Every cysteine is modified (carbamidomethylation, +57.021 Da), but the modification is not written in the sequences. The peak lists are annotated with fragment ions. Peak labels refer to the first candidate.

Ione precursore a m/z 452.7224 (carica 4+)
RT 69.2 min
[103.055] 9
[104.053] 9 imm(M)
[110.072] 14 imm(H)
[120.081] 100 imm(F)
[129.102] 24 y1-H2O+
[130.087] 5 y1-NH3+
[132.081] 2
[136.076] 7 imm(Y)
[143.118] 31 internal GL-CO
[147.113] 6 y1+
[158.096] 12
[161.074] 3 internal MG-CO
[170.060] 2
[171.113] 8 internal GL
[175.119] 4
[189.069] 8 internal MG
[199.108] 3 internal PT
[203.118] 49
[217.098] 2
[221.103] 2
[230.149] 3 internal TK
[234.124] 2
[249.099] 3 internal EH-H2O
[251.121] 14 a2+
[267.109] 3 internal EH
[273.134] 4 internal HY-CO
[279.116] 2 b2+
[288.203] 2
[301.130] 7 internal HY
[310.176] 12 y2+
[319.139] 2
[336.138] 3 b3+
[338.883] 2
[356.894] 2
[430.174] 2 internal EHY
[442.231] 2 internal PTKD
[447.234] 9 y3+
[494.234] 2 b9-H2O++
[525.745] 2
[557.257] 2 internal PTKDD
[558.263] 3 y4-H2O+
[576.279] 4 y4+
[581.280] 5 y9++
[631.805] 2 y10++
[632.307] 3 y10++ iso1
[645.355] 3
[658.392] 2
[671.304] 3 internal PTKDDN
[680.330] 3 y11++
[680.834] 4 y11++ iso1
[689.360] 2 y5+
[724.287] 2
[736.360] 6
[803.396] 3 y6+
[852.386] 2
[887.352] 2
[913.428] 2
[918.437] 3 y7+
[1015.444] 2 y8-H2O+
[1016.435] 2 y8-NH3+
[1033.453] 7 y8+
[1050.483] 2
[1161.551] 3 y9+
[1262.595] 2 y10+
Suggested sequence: FMGLPTKDDNLEHYK
Match confidence: near certain
PTMs: none | Elemental formula: C81H122N20O25S | Calculated mass: 1806.8611 Da | Precursor error: -0.3 ppm | Share of listed intensity explained: 75% | Organism: Homo sapiens | Measured neutral mass: 1806.860 Da | Order taken from the database: F1-M2

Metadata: The sample analysed here came from Homo sapiens. Sample details: strain: normal human dermal fibroblasts; material: cells; treatment: interleukin-1beta + dexamethasone; extract: cytoplasmic proteins; method: shotgun proteomics, Q Exactive. Protein digestion was performed with trypsin. Fragmentation was carried out by HCD.